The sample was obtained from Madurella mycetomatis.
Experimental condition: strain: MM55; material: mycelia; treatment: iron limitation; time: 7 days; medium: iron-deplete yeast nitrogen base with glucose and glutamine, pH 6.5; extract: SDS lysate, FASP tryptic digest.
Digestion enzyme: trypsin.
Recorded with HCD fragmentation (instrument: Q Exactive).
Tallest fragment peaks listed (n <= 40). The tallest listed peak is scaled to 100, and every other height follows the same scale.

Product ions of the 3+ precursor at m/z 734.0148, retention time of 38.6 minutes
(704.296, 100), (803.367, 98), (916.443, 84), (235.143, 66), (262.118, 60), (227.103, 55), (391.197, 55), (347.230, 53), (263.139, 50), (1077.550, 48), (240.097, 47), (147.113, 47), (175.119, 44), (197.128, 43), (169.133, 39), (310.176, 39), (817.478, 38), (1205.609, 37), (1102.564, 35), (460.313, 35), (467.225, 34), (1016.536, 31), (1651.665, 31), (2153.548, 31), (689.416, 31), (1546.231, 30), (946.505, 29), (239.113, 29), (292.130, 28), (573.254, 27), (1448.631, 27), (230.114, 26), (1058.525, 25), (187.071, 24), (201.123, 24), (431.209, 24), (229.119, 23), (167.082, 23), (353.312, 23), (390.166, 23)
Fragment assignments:
175.12,y1+
239.11,b2-H2O+
240.10,b2-NH3+
467.23,b4-H2O+
573.25,y4+
704.30,y5+
803.37,y6+
916.44,y7+
1102.56,y9+
1448.63,y12+
Potential peptides:
- QQVEPVAGEC[+57.0215]SVLVMC[+57.0215]HTR (good)
Molecular formula: C90H150N28O30S3
Precursor mass error: -0.4 ppm
Cleavages seen: 7 of 18
Protein: ATP-dependent RNA helicase SUB2 (MMYC01_210249, A0A175VPT9)
Location: 110-128
Species: Madurella mycetomatis
Specificity: one end was not made by the enzyme
Residues whose order the peaks leave open: Q1-A7, G8-C10, S11-V12, C16-T18